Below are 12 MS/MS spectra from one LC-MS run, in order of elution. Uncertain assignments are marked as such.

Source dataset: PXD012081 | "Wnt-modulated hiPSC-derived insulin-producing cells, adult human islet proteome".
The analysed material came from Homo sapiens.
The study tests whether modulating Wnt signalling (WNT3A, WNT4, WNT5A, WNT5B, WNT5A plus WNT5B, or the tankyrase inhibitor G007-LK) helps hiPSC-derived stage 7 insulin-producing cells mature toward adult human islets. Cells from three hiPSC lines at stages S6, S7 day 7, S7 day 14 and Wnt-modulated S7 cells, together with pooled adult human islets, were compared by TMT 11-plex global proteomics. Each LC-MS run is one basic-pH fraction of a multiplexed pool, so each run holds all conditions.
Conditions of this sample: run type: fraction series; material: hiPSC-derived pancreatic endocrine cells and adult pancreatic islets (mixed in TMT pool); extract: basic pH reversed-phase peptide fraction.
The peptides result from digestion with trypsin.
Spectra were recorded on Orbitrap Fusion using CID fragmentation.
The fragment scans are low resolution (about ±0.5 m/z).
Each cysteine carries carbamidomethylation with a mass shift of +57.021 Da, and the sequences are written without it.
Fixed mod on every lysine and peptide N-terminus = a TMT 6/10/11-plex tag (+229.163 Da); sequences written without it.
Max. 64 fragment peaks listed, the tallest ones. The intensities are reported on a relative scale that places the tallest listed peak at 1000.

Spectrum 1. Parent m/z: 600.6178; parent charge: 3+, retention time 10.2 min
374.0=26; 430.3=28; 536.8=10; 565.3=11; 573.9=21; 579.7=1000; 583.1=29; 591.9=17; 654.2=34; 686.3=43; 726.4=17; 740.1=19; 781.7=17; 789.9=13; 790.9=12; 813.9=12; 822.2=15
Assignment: AECRPAASENYM[Oxidation]R [very likely, 90%]
Modified residues: oxidation on M12
Marked peaks: [(374.0, "b4²⁺"), (430.3, "b2"), (686.3, "y11²⁺")]

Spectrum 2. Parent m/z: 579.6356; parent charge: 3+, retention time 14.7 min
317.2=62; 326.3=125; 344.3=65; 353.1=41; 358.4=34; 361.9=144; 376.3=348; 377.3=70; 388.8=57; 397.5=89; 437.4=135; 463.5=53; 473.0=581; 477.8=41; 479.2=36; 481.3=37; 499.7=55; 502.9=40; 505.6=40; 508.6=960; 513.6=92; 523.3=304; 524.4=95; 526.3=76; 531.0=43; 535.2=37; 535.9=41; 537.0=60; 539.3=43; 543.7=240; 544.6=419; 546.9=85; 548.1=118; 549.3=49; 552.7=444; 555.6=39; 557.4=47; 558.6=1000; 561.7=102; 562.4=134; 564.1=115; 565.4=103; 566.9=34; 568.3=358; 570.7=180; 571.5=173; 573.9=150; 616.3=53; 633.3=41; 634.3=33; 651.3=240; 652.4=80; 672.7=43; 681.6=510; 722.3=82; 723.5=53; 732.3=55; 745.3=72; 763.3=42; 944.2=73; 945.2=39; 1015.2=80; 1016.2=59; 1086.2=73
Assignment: QQEEEAAAQM[Oxidation]K [near certain, 99%]
Modified residues: oxidation on M10
Marked peaks: [(326.3, "y3²⁺"), (361.9, "y4²⁺"), (376.3, "y1"), (377.3, "y1+i"), (397.5, "y5²⁺"), (437.4, "b5²⁺"), (473.0, "b6²⁺"), (508.6, "b7²⁺"), (523.3, "y2"), (524.4, "y2+i"), (543.7, "b8²⁺"), (561.7, "y8²⁺"), (573.9, "precursor-H2O³⁺"), (651.3, "y3"), (652.4, "y3+i"), (681.6, "b10²⁺"), (722.3, "y4")]

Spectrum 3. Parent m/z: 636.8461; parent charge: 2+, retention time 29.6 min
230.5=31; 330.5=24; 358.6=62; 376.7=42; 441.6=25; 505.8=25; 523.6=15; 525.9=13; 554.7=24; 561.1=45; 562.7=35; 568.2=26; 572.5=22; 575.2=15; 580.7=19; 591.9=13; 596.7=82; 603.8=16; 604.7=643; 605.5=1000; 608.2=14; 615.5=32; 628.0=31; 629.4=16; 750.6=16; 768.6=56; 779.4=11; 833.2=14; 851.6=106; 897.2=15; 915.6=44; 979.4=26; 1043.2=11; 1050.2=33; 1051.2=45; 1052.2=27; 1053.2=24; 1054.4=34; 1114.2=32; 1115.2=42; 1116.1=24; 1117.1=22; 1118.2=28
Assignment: QM[Oxidation]MGGFK [likely, 80%]; or QMM[Oxidation]GGFK [long shot, 10%]
Marked peaks, taking the likeliest candidate: [(330.5, "a1"), (376.7, "y1"), (523.6, "y2"), (562.7, "y3-H2O"), (628.0, "precursor-H2O²⁺"), (768.6, "y5"), (915.6, "y6")]

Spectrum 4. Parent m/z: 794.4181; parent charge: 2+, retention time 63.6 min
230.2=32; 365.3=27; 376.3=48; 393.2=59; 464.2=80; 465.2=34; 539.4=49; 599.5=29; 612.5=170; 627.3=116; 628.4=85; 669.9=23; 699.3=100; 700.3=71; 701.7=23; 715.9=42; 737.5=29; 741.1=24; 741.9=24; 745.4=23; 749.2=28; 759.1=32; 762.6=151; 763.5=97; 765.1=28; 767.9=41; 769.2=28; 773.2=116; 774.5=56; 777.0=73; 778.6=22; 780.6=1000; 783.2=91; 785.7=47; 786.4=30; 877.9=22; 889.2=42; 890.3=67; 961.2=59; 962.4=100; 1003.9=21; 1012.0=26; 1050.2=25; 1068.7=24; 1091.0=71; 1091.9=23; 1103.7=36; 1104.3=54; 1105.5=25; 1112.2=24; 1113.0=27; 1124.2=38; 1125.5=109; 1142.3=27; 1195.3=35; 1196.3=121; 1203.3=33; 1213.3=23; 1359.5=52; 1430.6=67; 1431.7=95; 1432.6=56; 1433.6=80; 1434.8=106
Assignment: YAYYVCYK [very likely, 90%]
Modified residues: only the fixed ones
Marked peaks: [(365.3, "a1"), (376.3, "y1"), (393.2, "b1"), (464.2, "b2"), (465.2, "b2+i"), (539.4, "y2"), (627.3, "b3"), (699.3, "y3")]

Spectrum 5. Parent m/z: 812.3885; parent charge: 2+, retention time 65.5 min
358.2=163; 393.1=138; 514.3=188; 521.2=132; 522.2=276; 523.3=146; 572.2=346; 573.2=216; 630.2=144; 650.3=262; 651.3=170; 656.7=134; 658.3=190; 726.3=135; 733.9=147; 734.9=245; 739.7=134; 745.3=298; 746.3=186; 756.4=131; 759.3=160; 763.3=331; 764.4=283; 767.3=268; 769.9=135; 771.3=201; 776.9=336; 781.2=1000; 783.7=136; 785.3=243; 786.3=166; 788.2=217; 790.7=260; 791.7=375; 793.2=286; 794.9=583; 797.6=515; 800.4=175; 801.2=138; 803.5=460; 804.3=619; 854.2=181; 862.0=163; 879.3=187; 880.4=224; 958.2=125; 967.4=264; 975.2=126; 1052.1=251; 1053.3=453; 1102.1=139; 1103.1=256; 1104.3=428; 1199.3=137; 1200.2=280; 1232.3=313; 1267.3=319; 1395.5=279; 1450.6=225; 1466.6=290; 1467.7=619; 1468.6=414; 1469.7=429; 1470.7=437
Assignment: YEQICEFYSR [very likely, 90%]
Modified residues: only the fixed ones
Marked peaks: [(393.1, "b1"), (522.2, "b2"), (572.2, "y4"), (650.3, "b3"), (745.3, "b4-H2O"), (763.3, "b4"), (803.5, "precursor-H2O²⁺"), (804.3, "precursor-NH3²⁺")]

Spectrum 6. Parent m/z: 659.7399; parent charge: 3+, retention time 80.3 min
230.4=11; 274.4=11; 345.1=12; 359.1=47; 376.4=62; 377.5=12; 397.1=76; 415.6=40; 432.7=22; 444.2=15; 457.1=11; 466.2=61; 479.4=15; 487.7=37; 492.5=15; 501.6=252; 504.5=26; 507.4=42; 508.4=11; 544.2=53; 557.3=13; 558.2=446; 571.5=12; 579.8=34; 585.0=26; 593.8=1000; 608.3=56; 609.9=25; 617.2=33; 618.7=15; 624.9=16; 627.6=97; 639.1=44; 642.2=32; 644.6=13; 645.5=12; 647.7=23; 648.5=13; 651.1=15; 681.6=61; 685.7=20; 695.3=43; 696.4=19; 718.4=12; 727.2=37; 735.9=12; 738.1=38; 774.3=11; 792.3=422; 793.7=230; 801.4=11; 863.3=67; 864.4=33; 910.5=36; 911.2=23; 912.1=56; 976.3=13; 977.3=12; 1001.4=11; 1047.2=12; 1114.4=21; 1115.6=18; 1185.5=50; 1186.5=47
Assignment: KEM[Oxidation]ISLLSPQK [long shot, 35%]
Marked peaks: [(376.4, "y1"), (377.5, "y1+i"), (501.6, "y7²⁺"), (504.5, "y2"), (558.2, "y8²⁺"), (792.3, "b10-H2O²⁺")]

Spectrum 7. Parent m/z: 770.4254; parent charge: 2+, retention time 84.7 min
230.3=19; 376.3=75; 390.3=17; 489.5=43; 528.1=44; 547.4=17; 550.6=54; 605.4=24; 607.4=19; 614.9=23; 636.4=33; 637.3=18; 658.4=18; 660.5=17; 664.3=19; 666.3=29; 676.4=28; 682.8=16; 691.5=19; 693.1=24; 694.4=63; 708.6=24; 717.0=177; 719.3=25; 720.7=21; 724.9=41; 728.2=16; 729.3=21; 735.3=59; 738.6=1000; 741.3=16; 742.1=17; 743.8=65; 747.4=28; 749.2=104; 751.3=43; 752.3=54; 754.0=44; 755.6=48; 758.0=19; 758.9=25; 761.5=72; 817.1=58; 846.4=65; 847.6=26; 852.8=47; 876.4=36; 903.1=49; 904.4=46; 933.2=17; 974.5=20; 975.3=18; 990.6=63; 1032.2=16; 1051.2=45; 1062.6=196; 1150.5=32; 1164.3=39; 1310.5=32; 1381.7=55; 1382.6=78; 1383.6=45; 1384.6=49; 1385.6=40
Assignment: CCGSPLFLK [near certain, 99%]
Modified residues: only the fixed ones
Marked peaks: [(376.3, "y1"), (489.5, "y2"), (636.4, "y3"), (637.3, "y3+i"), (666.3, "a4"), (694.4, "b4"), (749.2, "y4"), (761.5, "precursor-H2O²⁺"), (846.4, "y5"), (847.6, "y5+i"), (876.4, "a6"), (904.4, "b6"), (990.6, "y7"), (1150.5, "y8")]

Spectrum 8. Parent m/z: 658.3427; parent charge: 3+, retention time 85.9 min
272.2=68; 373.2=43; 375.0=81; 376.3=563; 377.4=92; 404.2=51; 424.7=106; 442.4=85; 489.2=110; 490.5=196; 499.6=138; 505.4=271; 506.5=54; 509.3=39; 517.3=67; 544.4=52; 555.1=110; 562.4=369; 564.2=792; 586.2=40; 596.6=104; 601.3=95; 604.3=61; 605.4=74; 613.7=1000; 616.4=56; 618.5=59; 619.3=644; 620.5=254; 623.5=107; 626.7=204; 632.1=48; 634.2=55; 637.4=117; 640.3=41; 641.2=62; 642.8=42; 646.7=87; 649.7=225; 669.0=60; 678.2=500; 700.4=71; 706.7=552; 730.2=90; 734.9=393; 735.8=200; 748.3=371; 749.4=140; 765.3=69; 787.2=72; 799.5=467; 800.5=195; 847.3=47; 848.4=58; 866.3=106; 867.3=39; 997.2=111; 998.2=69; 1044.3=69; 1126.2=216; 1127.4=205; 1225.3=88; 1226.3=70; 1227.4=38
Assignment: IVYCTMEVEGGEK [near certain, 99%]
Modified residues: only the fixed ones
Marked peaks: [(375.0, "y5²⁺"), (376.3, "y1"), (377.4, "y1+i"), (424.7, "y6²⁺"), (442.4, "b2"), (489.2, "y7²⁺"), (490.5, "b6-H2O²⁺"), (499.6, "b6²⁺"), (505.4, "y2"), (506.5, "y2+i"), (544.4, "y3-H2O"), (562.4, "y3"), (564.2, "b7²⁺"), (601.3, "y4-H2O"), (604.3, "b8-H2O²⁺"), (605.4, "b3"), (613.7, "b8²⁺"), (619.3, "y4"), (620.5, "y4+i"), (669.0, "b9-H2O²⁺"), (678.2, "b9²⁺"), (706.7, "b10²⁺"), (730.2, "y5-H2O"), (734.9, "b11²⁺"), (748.3, "y5"), (749.4, "y5+i"), (765.3, "b4"), (799.5, "b12²⁺"), (847.3, "y6"), (848.4, "b5-H2O"), (866.3, "b5"), (867.3, "b5+i")]

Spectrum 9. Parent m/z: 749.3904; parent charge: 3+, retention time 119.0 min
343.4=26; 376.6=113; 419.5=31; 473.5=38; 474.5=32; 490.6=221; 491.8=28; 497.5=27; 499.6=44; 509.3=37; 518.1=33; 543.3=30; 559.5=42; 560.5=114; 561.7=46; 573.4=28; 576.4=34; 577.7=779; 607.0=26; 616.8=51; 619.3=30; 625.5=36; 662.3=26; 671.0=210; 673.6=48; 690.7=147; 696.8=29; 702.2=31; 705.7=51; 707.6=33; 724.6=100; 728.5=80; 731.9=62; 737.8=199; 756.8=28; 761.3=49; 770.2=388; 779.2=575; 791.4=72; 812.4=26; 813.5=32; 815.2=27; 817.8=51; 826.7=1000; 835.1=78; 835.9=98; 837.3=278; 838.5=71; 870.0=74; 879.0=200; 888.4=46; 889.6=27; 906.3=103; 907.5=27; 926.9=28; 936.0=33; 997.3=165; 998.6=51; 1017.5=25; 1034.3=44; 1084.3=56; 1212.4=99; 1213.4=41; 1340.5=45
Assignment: IMSYICSQQDTLSNK [near certain, 99%]
Modified residues: only the fixed ones
Marked peaks: [(671.0, "b9²⁺"), (770.2, "b11-H2O²⁺"), (779.2, "b11²⁺"), (791.4, "y5"), (826.7, "b12-H2O²⁺"), (835.9, "b12²⁺"), (837.3, "b5"), (879.0, "b13²⁺"), (888.4, "y6-H2O"), (906.3, "y6"), (907.5, "y6+i"), (936.0, "b14²⁺"), (997.3, "b6"), (1212.4, "b8"), (1213.4, "b8+i"), (1340.5, "b9")]

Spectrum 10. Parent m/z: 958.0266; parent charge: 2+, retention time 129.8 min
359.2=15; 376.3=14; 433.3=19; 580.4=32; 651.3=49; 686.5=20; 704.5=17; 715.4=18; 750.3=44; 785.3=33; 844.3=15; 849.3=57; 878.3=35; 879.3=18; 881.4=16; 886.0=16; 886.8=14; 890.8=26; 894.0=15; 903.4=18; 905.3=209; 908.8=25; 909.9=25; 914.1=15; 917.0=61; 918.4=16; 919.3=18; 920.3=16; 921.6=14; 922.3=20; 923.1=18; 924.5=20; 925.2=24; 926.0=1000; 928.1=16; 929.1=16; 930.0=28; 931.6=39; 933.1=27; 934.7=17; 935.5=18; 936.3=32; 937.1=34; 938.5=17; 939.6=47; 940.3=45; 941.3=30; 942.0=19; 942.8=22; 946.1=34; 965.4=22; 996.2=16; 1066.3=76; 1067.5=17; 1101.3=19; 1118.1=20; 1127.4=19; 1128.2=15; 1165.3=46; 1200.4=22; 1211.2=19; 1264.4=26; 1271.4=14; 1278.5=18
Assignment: EMM[Oxidation]LVTSGAVAFGK [toss-up, 50%]; or EM[Oxidation]MLVTSGAVAFGK [toss-up, 40%]
Marked peaks, taking the likeliest candidate: [(580.4, "y3"), (651.3, "y4"), (849.3, "b5"), (878.3, "y7"), (879.3, "y7+i"), (965.4, "y8"), (1165.3, "b9"), (1264.4, "b10")]

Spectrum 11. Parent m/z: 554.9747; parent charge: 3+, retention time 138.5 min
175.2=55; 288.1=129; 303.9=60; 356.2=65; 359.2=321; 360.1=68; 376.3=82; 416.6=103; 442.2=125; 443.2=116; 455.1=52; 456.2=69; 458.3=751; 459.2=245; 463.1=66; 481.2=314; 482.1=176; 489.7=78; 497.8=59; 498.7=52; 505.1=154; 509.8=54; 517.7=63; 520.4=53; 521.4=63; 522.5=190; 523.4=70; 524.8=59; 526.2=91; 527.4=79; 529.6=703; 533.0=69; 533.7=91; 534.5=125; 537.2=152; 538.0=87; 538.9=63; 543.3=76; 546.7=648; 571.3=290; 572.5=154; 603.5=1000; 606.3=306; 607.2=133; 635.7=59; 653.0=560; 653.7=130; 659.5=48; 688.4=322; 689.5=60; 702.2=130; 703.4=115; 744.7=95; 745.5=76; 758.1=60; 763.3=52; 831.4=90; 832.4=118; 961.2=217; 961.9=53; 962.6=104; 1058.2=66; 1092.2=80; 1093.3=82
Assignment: NVYPEEMIVALR [near certain, 99%]
Modified residues: only the fixed ones
Marked peaks: [(175.2, "y1"), (288.1, "y2"), (359.2, "y3"), (360.1, "y3+i"), (416.6, "y7²⁺ or b5²⁺"), (458.3, "y4"), (459.2, "y4+i"), (481.2, "b6²⁺ or y8²⁺"), (520.4, "y9-H2O²⁺"), (529.6, "y9²⁺"), (546.7, "b7²⁺"), (571.3, "y5"), (603.5, "b8²⁺"), (606.3, "b3"), (607.2, "b3+i"), (653.0, "b9²⁺"), (688.4, "b10²⁺"), (702.2, "y6"), (744.7, "b11²⁺"), (831.4, "y7"), (832.4, "b5")]

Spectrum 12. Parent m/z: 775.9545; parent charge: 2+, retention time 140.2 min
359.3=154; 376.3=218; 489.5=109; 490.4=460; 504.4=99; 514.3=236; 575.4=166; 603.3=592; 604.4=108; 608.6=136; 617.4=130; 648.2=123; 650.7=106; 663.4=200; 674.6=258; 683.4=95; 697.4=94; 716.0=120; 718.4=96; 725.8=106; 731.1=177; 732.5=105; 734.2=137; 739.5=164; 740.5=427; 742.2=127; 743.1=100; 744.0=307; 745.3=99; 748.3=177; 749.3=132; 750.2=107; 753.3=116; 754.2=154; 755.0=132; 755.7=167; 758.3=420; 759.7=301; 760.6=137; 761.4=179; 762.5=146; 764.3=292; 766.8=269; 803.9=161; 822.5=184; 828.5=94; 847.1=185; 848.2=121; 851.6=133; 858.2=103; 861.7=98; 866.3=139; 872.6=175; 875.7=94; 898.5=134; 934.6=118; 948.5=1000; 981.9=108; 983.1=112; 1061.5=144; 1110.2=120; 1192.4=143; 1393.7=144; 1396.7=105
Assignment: EMLPSFLQK [near certain, 99%]
Modified residues: only the fixed ones
Marked peaks: [(359.3, "b1"), (376.3, "y1"), (490.4, "b2"), (504.4, "y2"), (575.4, "a3"), (603.3, "b3"), (604.4, "b3+i"), (617.4, "y3"), (764.3, "y4"), (851.6, "y5"), (934.6, "b6"), (948.5, "y6"), (1061.5, "y7")]